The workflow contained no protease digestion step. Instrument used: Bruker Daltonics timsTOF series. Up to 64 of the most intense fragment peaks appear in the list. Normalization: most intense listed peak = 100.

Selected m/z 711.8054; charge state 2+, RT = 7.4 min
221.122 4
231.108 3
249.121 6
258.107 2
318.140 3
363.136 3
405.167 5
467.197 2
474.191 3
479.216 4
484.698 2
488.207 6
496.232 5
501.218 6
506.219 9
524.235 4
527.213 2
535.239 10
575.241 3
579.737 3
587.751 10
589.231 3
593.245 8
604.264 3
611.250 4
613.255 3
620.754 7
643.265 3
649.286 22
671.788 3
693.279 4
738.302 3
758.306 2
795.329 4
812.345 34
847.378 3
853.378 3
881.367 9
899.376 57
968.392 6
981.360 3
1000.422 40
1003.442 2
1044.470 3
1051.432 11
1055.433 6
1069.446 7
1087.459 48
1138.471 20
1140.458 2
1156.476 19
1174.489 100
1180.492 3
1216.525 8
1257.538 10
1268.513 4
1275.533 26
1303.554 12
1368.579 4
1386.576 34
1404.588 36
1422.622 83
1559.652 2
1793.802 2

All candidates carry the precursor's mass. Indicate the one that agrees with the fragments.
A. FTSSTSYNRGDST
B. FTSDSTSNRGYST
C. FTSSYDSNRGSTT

The answer is A. Matching b and y ions: 15 for A, 8 for B and 8 for C.

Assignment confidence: confident
Labelled peaks:
535.239,y5
649.286,y6
812.345,y7
899.376,y8
1000.422,y9
1087.459,y10
1174.489,y11
587.751,y11++
1275.533,y12
249.121,b2
524.235,b5
611.250,b6
1044.470,b9
1216.525,b11
1303.554,b12
795.329,y7-NH3
881.367,y8-H2O
1069.446,y10-H2O
1156.476,y11-H2O
1257.538,y12-H2O
231.108,b2-H2O
318.140,b3-H2O
405.167,b4-H2O
506.219,b5-H2O
593.245,b6-H2O
643.265,b12-H2O++
221.122,a2
496.232,a5
1422.622,p